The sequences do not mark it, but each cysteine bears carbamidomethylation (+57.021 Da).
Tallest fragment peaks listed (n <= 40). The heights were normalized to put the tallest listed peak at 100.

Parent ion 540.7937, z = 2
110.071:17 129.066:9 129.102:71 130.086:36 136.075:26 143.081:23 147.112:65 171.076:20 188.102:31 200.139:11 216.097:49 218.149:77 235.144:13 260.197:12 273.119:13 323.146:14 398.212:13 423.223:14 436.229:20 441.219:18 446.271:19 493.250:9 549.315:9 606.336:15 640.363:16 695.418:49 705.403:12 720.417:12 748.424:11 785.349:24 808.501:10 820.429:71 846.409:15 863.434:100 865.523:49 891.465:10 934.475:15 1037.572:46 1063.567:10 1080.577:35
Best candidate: [Carbamyl]-GPSRPPLDAK, 0.35
Interpreted peaks:
y1 147.112
y2 218.149
y6 640.363
b4 441.219
b8 863.434
b9 934.475
y1-H2O 129.102
y1-NH3 130.086
y2-H2O 200.139
b8-NH3 846.409
precursor 1080.577
internal PPLD 423.223

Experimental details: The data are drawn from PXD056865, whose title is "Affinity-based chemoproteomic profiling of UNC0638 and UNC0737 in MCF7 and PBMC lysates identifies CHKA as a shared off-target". The sample was sourced from Homo sapiens. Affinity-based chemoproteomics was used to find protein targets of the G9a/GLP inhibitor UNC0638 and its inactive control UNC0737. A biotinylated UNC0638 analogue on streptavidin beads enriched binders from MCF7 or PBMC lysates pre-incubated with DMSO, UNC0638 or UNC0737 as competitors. Recorded for this sample: strain: peripheral blood mononuclear cells; material: whole cell lysate; extract: affinity pull-down on immobilised UNC0965 (biotinylated UNC0638). Enzymatic digestion was performed using trypsin. Instrument used: Q Exactive. Fragments with a clear isotope pattern were recalculated as singly charged ions.